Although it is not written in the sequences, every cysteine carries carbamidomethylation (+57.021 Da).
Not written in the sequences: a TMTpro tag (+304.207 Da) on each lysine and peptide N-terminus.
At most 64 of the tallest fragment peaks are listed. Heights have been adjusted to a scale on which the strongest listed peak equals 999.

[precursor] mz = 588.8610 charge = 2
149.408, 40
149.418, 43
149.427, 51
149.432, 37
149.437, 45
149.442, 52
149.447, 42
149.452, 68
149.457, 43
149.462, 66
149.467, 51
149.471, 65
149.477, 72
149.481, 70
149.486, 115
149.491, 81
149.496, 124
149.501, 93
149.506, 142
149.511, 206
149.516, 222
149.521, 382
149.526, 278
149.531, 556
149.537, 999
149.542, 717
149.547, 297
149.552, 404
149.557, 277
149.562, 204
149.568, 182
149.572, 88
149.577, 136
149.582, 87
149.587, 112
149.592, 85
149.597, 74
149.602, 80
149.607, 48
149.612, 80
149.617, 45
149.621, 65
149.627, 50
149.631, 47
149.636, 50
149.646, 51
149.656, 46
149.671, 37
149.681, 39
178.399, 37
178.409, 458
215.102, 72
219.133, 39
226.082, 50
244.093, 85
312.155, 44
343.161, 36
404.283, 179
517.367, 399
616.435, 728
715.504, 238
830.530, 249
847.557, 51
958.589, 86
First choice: VLVVDQLS [confident, 98%]
Mods: only the fixed ones; Calculated mass: 1175.7086 Da; Precursor mass error: -1.0 ppm; Matched intensity: 19%; Cleavages seen: 6 of 7; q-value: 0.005; Protein: Syntaxin-binding protein 1 (STXBP1, P61764); Residues: 30-37; Species: Homo sapiens; Precursor neutral mass: 1175.707 Da; Stretches of unproven order: L7-S8
Fragment assignments:
- 616.44: b3+
- 517.37: b2+
- 830.53: b5+
- 715.50: b4+
- 404.28: b1+
- 958.59: b6+
- 219.13: y2+

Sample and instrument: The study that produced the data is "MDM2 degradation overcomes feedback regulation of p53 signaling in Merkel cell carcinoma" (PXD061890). Biological source: Homo sapiens. The digest was prepared with trypsin. The peptide ions were fragmented by HCD; the mass spectrometer was Orbitrap Fusion Lumos.